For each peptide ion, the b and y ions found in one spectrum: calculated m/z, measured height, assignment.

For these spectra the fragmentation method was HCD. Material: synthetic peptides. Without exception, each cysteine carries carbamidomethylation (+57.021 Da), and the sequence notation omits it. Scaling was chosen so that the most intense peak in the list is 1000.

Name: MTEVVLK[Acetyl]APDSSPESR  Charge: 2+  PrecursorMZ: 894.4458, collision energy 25
874.390	1000 y8
945.427	810 y9
1115.533	400 y10
1228.617	370 y11
914.502	210 b8
843.464	200 b7
461.206	190 b4
1327.685	170 y12
560.275	160 b5
673.359	120 b6
362.138	100 b3
488.246	90 y4
662.310	60 y6
575.278	30 y5
1426.754	30 y13
233.095	20 b2
262.151	20 y2
614.812	20 y11++
713.880	20 y13++
777.337	20 y7
175.119	10 y1
558.270	10 y10++
664.346	10 y12++
1300.645	10 b12

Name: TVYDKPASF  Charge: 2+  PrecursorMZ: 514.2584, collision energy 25
827.393	1000 y7
201.123	520 b2
421.208	150 y4
664.330	110 y6
414.200	90 y7++
549.303	60 y5
166.086	50 y1
253.118	30 y2
364.187	20 b3
463.735	20 y8++
862.430	20 b8
926.462	10 y8

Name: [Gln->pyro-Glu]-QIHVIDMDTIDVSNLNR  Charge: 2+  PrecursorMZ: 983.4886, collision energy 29
362.182	1000 b3
461.251	920 b4
1392.642	590 y12
1505.726	550 y13
689.362	340 b6
574.335	300 b5
1277.615	260 y11
702.389	240 y6
817.416	230 y7
1146.575	230 y10
1031.548	220 y9
871.431	170 y15++
603.321	160 y5
935.429	130 b8
1604.795	120 y14
930.500	80 y8
1264.588	80 b11
175.119	60 y1
820.402	60 b7
289.162	40 y2
468.218	40 b8++
516.289	40 y4
1036.477	40 b9
402.246	30 y3
1363.656	30 b12
1149.561	20 b10